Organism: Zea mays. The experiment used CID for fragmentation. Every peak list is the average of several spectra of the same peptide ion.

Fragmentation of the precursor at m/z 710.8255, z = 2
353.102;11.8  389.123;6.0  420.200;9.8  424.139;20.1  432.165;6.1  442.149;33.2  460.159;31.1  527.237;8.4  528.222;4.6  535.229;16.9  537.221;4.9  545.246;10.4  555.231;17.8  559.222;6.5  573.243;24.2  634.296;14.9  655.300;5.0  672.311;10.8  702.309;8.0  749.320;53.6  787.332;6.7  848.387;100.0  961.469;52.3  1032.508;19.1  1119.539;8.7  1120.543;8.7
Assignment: EGDSAIVDVDSEGK
Confidence: almost certain
Mods: none
Peak identities: 389.123 [b4]; 420.200 [y4]; 432.165 [a5]; 442.149 [b5-H2O]; 460.159 [b5]; 535.229 [y5]; 545.246 [a6]; 555.231 [b6-H2O]; 573.243 [b6]; 634.296 [y6]; 672.311 [b7]; 702.309 [prec-NH3++]; 749.320 [y7]; 787.332 [b8]; 848.387 [y8]; 961.469 [y9]; 1032.508 [y10]; 1119.539 [y11]; 1120.543 [y11 M+1]